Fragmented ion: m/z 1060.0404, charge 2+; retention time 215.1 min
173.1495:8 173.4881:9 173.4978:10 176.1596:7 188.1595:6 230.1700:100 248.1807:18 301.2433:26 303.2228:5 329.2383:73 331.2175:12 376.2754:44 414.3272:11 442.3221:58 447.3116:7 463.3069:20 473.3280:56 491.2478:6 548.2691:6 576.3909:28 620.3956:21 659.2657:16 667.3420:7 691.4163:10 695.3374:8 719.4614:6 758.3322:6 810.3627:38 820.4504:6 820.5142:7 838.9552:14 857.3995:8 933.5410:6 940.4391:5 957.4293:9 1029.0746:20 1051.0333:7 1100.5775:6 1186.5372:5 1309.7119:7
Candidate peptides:
* [TMT6plex]-TC[Carbamidomethyl]GFDFTGALEDISK[TMT6plex] | 0.99
Molecular formula: C88[13C]8H149N19[15N]2O30S
Theoretical neutral mass: 2118.0709 Da
Error: -2.2 ppm
Intensity explained: 44%
Bonds covered: 11 of 14
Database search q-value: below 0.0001
Measured neutral mass: 2118.066 Da
Fragment matches: [(376.28, "y(1)"), (463.31, "y(2)"), (576.39, "y(3)"), (691.42, "y(4)"), (933.54, "y(6)"), (1309.71, "y(10)"), (331.22, "b(1)"), (491.25, "b(2)"), (548.27, "b(3)"), (695.34, "b(4)"), (810.36, "b(5)"), (957.43, "b(6)"), (1186.54, "b(9)"), (303.22, "a(1)"), (667.34, "a(4)"), (1051.03, "precursor-H2O^2"), (230.17, "intact tag")]
Looks chimeric with: [TMT6plex]-VIPPEGYDVVTVFPK[TMT6plex] (2+, m/z 1059.61): b(2) 442.32, y(2) 473.33, y(3) 620.40, y(4) 719.46, y(5) 820.51, b(8) 1100.58

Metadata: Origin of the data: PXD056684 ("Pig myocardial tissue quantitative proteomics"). Species of origin: Sus scrofa domesticus. Conditions of this sample: strain: Large White; material: myocardial tissue. The proteins underwent trypsin digestion. The peptide ions were fragmented by HCD; the mass spectrometer was Orbitrap Fusion.